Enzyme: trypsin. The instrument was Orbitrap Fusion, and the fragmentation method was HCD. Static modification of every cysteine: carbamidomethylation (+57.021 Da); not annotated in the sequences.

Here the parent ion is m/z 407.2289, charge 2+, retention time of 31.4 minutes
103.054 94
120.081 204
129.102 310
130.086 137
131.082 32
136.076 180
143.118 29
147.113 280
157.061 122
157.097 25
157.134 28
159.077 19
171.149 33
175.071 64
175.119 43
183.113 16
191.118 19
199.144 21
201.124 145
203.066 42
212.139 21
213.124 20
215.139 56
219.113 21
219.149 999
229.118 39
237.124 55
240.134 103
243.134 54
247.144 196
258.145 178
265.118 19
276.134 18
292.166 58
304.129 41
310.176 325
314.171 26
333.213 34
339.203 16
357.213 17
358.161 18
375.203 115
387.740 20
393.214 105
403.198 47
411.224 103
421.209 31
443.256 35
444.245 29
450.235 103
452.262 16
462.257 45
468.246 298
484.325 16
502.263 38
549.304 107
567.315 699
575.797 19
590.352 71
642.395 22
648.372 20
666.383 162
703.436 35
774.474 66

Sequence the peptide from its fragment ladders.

Taking the precursor at m/z 407.2289 with its charge of 2+, we get a neutral mass of 812.443 Da.

y series (read from the C-terminus; start 19.018, water plus a proton):
y1 147.113: +128.095 = K
y2 310.176: +163.063 = Y
y3 411.224: +101.048 = T
y4 468.246: +57.022 = G
y5 567.315: +99.069 = V
y6 666.383: +99.068 = V
From the last y ion to the whole peptide (MH+): 147.07 = F

We match the spectrum to FVVGTYK, calculated mass 812.443 Da.

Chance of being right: 0.99
Marked peaks:
- 120.081: imm(F)
- 129.102: y1-H2O
- 130.086: y1-NH3
- 131.082: internal-GT-CO
- 136.076: imm(Y)
- 147.113: y1
- 157.097: internal-VG
- 159.077: internal-GT
- 171.149: internal-VV-CO
- 199.144: internal-VV
- 219.149: a2
- 237.124: internal-TY-CO
- 240.134: internal-VGT-H2O
- 247.144: b2
- 258.145: internal-VGT
- 265.118: internal-TY
- 292.166: y2-H2O
- 310.176: y2
- 357.213: internal-VVGT
- 393.214: y3-H2O
- 411.224: y3
- 421.209: internal-VGTY
- 450.235: y4-H2O
- 468.246: y4
- 549.304: y5-H2O
- 567.315: y5
- 648.372: y6-H2O
- 666.383: y6